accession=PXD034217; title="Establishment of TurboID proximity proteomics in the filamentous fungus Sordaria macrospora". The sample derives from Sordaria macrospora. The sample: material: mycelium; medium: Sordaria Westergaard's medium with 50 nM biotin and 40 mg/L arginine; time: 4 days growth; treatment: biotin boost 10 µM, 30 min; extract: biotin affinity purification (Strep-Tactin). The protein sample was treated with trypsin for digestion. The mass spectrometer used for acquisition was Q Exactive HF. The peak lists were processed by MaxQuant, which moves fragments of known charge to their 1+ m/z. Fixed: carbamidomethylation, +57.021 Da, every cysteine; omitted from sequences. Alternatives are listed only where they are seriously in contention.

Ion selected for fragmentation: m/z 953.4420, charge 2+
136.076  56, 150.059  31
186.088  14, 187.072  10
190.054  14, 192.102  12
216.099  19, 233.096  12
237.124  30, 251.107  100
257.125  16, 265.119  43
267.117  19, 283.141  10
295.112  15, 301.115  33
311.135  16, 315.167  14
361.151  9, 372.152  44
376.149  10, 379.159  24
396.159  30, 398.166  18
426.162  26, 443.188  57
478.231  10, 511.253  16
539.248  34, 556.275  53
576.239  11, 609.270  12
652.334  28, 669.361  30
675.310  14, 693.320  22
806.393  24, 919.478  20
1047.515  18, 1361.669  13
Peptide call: DANAALLSQYSQVMYTM 99%
Theoretical neutral mass: 1904.8648 Da
Share of listed intensity explained: 80%
Cleavages seen: 10 of 16
From protein: Uncharacterized protein (SMACR_05559, A0A8S8ZTV1)
Position in protein: 105-121
Taxon: Sordaria macrospora
Measured neutral mass: 1904.869 Da
Peptide ends: one end was not made by the enzyme
Order not shown by the fragments: D1-A2, S8-Y10, S11-V13, M14-Y15
What each peak is: 251.107 -> y2 | 443.188 -> b5 | 136.076 -> imm. Y | 556.275 -> b6 | 372.152 -> b4 | 265.119 -> YT internal | 539.248 -> b6-NH3 | 301.115 -> b3 | 150.059 -> y1 | 669.361 -> b7 | 237.124 -> YT-CO internal | 396.159 -> y3-H2O | 652.334 -> b7-NH3 | 426.162 -> b5-NH3 | 379.159 -> SQY internal | 267.117 -> MY-CO internal | 216.099 -> SQ internal | 1047.515 -> b10 | 257.125 -> ANA internal | 295.112 -> MY internal | 186.088 -> AN internal | 315.167 -> SQV internal | 1361.669 -> b13 | 233.096 -> y2-H2O | 478.231 -> YSQV internal | 187.072 -> b2 | 361.151 -> SQY-H2O internal